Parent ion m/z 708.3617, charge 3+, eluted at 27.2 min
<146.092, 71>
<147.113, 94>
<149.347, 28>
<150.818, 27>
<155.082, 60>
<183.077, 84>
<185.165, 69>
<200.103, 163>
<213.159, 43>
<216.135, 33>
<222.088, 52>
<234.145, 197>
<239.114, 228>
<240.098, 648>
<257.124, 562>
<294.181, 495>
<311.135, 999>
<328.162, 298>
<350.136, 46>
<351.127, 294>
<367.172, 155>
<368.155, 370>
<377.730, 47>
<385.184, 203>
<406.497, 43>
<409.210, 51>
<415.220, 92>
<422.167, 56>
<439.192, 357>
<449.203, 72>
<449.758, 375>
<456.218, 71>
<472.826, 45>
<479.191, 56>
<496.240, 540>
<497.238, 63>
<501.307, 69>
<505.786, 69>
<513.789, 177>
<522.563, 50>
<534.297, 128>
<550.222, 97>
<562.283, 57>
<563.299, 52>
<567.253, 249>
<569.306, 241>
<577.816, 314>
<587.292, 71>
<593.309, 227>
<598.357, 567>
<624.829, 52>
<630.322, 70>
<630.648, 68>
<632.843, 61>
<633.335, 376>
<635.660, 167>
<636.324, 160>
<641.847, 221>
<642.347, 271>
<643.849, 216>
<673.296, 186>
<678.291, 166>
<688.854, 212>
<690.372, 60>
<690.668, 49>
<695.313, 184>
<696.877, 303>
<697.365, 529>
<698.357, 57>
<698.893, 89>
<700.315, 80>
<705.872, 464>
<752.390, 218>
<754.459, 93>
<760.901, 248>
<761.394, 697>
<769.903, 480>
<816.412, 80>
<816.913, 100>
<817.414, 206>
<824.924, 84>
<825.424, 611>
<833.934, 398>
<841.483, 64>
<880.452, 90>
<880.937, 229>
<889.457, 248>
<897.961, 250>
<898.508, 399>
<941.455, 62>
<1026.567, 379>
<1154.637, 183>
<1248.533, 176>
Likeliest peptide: QAQQQQQQQQGSRPPGLSK picked at isotope +1
Assignment confidence: very likely
Molecular formula: C86H144N32O31
From protein: MAX gene-associated protein (MGA, Q8IWI9)
Protein positions: 972-990
Organism: Homo sapiens
Precursor neutral mass: 2122.063 Da (M+1 peak)
Stretches of unproven order: Q1-A2, P15-L17
Peak labels: 147.113 = y1+, 234.145 = y2+, 501.307 = y5+, 598.357 = y6+, 754.459 = y7+, 377.730 = y7++, 841.483 = y8+, 898.508 = y9+, 449.758 = y9++, 1026.567 = y10+, 513.789 = y10++, 1154.637 = y11+, 577.816 = y11++, 641.847 = y12++, 705.872 = y13++, 769.903 = y14++, 833.934 = y15++, 897.961 = y16++, 200.103 = b2+, 328.162 = b3+, 456.218 = b4+, 216.135 = y2-H2O+, 569.306 = y11-NH3++, 632.843 = y12-H2O++, 633.335 = y12-NH3++, 696.877 = y13-H2O++, 697.365 = y13-NH3++, 760.901 = y14-H2O++, 761.394 = y14-NH3++, 824.924 = y15-H2O++, 825.424 = y15-NH3++, 889.457 = y16-NH3++, 183.077 = b2-NH3+, 311.135 = b3-NH3+, 439.192 = b4-NH3+, 567.253 = b5-NH3+, 695.313 = b6-NH3+, 155.082 = PG internal, 257.124 = QQ internal, 385.184 = QQQ internal, 642.347 = y12++ M+1

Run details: The sample was sourced from Homo sapiens. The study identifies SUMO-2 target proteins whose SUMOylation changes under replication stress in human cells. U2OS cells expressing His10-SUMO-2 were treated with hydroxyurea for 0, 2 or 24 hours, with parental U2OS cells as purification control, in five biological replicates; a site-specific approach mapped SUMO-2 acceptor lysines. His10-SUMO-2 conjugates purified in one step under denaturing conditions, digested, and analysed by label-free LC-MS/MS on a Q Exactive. Sample conditions: strain: U2OS; treatment: hydroxyurea; time: 24 h; extract: His10-SUMO-2 conjugate purification (denaturing). For digestion, trypsin was used. MS2 fragmentation method: HCD.